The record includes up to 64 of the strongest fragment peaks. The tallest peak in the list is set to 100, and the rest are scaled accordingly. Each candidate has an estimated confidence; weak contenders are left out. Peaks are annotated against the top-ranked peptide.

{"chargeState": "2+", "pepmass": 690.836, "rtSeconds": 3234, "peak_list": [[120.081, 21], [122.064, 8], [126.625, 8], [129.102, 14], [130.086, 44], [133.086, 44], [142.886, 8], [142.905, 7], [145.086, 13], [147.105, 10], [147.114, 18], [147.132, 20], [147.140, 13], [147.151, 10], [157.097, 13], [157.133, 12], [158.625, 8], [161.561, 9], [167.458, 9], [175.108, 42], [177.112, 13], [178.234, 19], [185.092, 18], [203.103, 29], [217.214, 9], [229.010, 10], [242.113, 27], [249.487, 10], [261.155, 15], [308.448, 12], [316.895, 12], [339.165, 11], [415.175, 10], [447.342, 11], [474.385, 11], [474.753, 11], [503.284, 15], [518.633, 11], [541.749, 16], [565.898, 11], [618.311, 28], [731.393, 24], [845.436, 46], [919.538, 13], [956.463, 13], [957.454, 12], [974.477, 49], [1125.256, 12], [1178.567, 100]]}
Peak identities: y1 +K (147.114) | y2 +N (261.155) | y4 +EL (503.284) | y5 +D (618.311) | y6 +I (731.393) | y7 +N (845.436) | y8 +E (974.477) | y10 +GF (1178.567) | b2 +TT (203.103) | y1-18 (129.102) | y1-17 (130.086) | y8-18 (956.463) | y8-17 (957.454) | b2-18 (185.092) | b3-18 (242.113) | a2 (175.108) | immonium F (120.081)
Candidate sequences:
1. TTGFENIDELNK: confident
Monoisotopic mass: 1379.6569 Da | Share of listed intensity explained: 57% | Bonds covered: 8 of 11 | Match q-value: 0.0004 | Protein: Tagatose 1,6-diphosphate aldolase (lacD, Q97QL3) | Protein positions: 302-313 | Precursor neutral mass: 1379.657 Da | Order not shown by the fragments: G3-F4, E9-L10

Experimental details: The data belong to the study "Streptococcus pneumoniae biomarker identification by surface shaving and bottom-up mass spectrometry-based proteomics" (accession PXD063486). Sample from Streptococcus pneumoniae. Sample details: strain: CCUG 17113; material: intact cells (surface-shaved peptides); medium: Columbia agar with 5% horse blood; time: 18 h (stationary phase); extract: trypsin surface shaving; method: Orbitrap Fusion Lumos, DDA. The peptides result from digestion with trypsin.